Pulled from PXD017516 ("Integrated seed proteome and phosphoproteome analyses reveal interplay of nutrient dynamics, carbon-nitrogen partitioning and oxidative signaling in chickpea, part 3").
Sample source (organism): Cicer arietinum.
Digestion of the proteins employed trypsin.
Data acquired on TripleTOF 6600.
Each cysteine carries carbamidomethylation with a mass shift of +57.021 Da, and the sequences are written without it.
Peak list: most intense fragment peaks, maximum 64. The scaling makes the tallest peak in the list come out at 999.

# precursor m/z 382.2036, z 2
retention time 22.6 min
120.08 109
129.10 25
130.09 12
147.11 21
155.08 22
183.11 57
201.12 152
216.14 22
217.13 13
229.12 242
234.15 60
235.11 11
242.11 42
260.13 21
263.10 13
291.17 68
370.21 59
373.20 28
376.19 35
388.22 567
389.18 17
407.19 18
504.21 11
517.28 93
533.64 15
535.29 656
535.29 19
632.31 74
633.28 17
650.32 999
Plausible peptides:
  IDFPGSK: secure, 99%
Calculated mass: 762.3912 Da; Share of listed intensity explained: 96%; Cleavages seen: 6 of 6; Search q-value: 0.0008; Species: Cicer arietinum; Order not shown by the fragments: none
Ion assignments: 120.08 [Imm-F], 129.10 [y1-H2O], 130.09 [y1-NH3], 147.11 [y1], 155.08 [PG internal], 201.12 [a2], 216.14 [y2-H2O], 229.12 [b2], 234.15 [y2], 235.11 [DF-CO internal], 242.11 [PGS internal], 263.10 [DF internal], 291.17 [y3], 370.21 [y4-H2O], 373.20 [p-H2O²⁺], 376.19 [b3], 388.22 [y4], 389.18 [FPGS internal], 517.28 [y5-H2O], 535.29 [y5], 632.31 [y6-H2O], 633.28 [y6-NH3], 650.32 [y6]